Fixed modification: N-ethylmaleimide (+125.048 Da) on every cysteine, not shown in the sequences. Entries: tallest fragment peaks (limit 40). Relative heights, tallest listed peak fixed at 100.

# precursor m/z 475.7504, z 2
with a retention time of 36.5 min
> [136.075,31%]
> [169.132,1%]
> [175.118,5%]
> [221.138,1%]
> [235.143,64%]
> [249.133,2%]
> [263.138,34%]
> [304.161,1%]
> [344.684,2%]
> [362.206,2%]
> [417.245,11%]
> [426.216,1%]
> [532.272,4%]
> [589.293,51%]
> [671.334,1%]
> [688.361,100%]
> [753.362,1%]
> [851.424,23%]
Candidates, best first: {"VYVGDIER": "high, 99%"}
Molecular formula: C42H67N11O14; Mass error: -0.7 ppm; Explained intensity: 98%; Backbone bonds with an ion: 7 of 7; Measured neutral mass: 949.486 Da; Stretches of unproven order: none
Peak assignments: immonium Y = 136.075, y1 = 175.118, a2 = 235.143, b2 = 263.138, y2 = 304.161, y6(2+) = 344.684, b3 = 362.206, y3 = 417.245, y7(2+) = 426.216, y4 = 532.272, y5 = 589.293, y6-NH3 = 671.334, y6 = 688.361, y7 = 851.424

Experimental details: Species listed for the study: Yarrowia lipolytica and Rhodotorula toruloides. Protein cleavage by trypsin. Fragmentation used: HCD.